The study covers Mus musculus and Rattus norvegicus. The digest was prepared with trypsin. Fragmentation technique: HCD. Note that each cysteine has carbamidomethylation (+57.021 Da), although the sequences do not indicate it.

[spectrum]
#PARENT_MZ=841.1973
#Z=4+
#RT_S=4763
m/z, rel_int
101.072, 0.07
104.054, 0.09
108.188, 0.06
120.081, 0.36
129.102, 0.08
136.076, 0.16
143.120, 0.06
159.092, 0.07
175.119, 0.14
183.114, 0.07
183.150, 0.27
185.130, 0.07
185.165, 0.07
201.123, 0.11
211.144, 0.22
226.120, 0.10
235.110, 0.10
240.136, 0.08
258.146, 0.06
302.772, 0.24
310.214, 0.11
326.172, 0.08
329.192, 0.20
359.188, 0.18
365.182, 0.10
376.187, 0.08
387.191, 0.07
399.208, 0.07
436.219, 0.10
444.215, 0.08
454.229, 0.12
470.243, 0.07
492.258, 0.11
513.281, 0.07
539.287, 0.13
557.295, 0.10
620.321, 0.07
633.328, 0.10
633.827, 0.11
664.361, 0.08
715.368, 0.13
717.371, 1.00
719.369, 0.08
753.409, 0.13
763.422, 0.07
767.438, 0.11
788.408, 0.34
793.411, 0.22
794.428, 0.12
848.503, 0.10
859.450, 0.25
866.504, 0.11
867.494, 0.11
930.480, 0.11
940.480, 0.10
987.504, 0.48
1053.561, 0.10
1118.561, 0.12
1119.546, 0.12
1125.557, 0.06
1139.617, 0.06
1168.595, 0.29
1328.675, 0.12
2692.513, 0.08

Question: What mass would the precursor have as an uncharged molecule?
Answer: By the relation M = (m/z − 1.00728) × 4, M is 3360.760 Da.

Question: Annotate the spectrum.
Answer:
ion	m/z
y1 +R	175.119
y3 +PG	329.192
y4 +Y	492.258
y5 +Q	620.321
y6 +P	717.371
y6++	359.188
y7 +A	788.408
y8 +A	859.450
y9 +A	930.480
y10 +G	987.504
y11 +M	1118.561
y13 +PL	1328.675
b3 +GSL	258.146
b5 +AD	444.215
b6 +L	557.295
b8 +PL	767.438
b9 +V	866.504
b3-H2O	240.136
b6-H2O	539.287
b9-H2O	848.503
int. SL-H2O	183.114
int. LP-CO	183.150
int. LA	185.130
int. SL	201.123
int. LP	211.144
int. PQ	226.120
int. PLV	310.214
int. DLP	326.172
int. FLD	376.187
int. SLAD	387.191
int. PLMG	399.208
int. PPTSA	454.229
int. PLMGA	470.243
int. PLEFLD	715.368
imm Q	101.072
imm M	104.054
imm F	120.081
imm Y	136.076

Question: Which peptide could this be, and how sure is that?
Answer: GSLADLPLVPPTSAPLEFLDPLMGAAAPQYPGR
Confidence: almost certain
Could also be: -

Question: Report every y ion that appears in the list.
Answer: y1, y3, y4, y5, y6, y7, y8, y9, y10, y11 and y13.

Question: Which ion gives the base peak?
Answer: What appears at m/z 717.371 is y6, namely the last 6 residues (PQYPGR), charge 1+.